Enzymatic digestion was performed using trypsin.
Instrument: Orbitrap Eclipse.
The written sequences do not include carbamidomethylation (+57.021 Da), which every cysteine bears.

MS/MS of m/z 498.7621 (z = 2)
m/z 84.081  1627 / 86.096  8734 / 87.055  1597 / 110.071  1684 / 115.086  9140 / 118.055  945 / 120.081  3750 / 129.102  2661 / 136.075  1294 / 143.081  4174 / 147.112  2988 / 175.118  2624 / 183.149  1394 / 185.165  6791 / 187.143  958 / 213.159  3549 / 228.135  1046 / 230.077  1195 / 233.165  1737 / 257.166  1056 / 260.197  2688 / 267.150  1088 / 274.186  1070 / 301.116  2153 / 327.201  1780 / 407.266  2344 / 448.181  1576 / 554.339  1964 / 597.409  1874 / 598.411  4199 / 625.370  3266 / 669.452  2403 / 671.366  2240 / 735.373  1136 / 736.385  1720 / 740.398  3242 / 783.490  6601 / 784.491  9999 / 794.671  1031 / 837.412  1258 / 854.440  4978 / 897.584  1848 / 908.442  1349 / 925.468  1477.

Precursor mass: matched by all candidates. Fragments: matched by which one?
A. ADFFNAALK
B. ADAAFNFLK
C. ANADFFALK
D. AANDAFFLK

Chosen: D (AANDAFFLK). The b and y ion matches total 3 for A, 4 for B, 5 for C and 9 for D.

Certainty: 99%
Peak annotations: imm. K-NH3 at 84.081, imm. L/I at 86.096, imm. N at 87.055, a2 at 115.086, imm. F at 120.081, y1-H2O at 129.102, b2 at 143.081, y1 at 147.112, internal ND at 230.077, y2 at 260.197, internal AND at 301.116, y3 at 407.266, internal NDAF at 448.181, y4 at 554.339, y5 at 625.370, y6 at 740.398, y7-NH3 at 837.412, y7 at 854.440, y8-NH3 at 908.442, y8 at 925.468